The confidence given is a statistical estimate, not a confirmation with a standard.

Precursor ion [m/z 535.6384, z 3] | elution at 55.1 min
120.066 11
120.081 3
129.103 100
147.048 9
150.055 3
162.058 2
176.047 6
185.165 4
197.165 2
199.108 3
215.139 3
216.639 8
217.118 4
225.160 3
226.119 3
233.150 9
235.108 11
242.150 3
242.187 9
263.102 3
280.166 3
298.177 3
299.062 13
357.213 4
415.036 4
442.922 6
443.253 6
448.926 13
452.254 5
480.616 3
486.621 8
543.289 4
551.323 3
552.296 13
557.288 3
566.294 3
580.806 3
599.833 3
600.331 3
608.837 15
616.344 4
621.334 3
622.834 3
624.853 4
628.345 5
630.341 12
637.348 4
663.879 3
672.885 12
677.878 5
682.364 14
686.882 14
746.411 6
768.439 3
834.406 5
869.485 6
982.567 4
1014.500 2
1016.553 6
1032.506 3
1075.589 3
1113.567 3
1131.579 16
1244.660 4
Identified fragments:
m/z 120.066: y1
m/z 120.081: Imm-F
m/z 215.139: y2-H2O
m/z 225.160: b2-NH3
m/z 233.150: y2
m/z 242.187: b2
m/z 280.166: internal PTV-H2O
m/z 298.177: internal PTV
m/z 357.213: b3
m/z 616.344: y11-NH3^2
m/z 624.853: y11^2
m/z 628.345: b11-H2O^2
m/z 637.348: b11^2
m/z 677.878: b12-H2O^2
m/z 682.364: y12^2
m/z 686.882: b12^2
m/z 746.411: y13^2
m/z 982.567: y9-H2O
m/z 1075.589: b9
Shortlist: {"LKDFTGREKPTVIT": "secure"}
Elemental formula: C72H121N19O22
Calculated monoisotopic mass: 1603.8934 Da
Precursor error: +0.0 ppm
Explained intensity: 24%
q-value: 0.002
Measured neutral mass: 1603.893 Da

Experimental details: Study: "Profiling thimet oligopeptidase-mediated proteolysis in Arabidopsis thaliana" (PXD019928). Derived from Arabidopsis thaliana. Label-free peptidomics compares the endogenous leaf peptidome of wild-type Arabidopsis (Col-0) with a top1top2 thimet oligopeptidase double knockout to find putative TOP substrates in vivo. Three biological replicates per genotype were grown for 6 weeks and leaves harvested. Conditions of this sample: strain: Col-0; material: leaf (rosette); genotype: wild type; time: 6 weeks; extract: TCA/acetone extract, SCX peptide enrichment. Cleavage enzyme: trypsin. Spectrometer: Q Exactive HF-X.